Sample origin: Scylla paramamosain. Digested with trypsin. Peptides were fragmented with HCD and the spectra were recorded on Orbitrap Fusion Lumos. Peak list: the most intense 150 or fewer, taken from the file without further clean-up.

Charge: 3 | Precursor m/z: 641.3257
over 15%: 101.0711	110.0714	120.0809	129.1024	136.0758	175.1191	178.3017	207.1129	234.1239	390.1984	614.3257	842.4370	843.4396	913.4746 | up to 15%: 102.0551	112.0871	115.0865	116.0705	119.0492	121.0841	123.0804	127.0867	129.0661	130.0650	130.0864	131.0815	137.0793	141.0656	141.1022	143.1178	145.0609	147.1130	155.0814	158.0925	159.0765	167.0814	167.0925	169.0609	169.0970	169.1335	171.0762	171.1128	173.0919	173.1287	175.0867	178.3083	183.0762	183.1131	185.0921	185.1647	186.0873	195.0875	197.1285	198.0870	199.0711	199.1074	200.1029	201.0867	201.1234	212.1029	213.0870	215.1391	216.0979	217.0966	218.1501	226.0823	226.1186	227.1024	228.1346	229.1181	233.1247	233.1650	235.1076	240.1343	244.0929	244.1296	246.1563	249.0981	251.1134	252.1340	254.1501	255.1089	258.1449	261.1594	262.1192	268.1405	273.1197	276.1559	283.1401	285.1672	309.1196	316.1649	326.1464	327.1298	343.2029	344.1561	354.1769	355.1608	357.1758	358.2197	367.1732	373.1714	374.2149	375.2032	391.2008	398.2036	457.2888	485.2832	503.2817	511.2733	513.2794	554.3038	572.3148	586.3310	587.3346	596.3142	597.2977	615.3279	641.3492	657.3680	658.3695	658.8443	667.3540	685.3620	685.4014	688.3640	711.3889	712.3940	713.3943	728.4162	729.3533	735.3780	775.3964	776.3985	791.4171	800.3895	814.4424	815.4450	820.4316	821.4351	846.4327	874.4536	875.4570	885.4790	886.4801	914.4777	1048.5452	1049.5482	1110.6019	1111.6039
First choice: LDQRTVEAYASGQINEK 0.99
Molecular formula: C81H132N24O30
Error: +0.6 ppm
Precursor neutral mass: 1920.955 Da
Assignments: 147.1130: y(1); 276.1559: y(2); 390.1984: y(3); 503.2817: y(4); 688.3640: y(6); 775.3964: y(7); 846.4327: y(8); 229.1181: b(2); 357.1758: b(3); 513.2794: b(4); 614.3257: b(5); 713.3943: b(6); 842.4370: b(7); 913.4746: b(8); 129.1024: y(1)-H2O; 130.0864: y(1)-NH3; 258.1449: y(2)-H2O; 373.1714: y(3)-NH3; 596.3142: b(5)-H2O; 597.2977: b(5)-NH3; 201.1234: a(2); 485.2832: a(4); 586.3310: a(5); 685.4014: a(6); 814.4424: a(7); 885.4790: a(8); 198.0870: int. ASG-H2O; 216.0979: int. ASG; 255.1089: int. SGQ-H2O; 273.1197: int. SGQ; 344.1561: int. ASGQ; 101.0711: imm Q; 102.0551: imm E; 112.0871: imm R-NH3; 136.0758: imm Y; 137.0793: imm Y iso1; 391.2008: y(3) iso1; 587.3346: a(5) iso1; 615.3279: b(5) iso1; 776.3985: y(7) iso1; 815.4450: a(7) iso1; 843.4396: b(7) iso1; 886.4801: a(8) iso1; 914.4777: b(8) iso1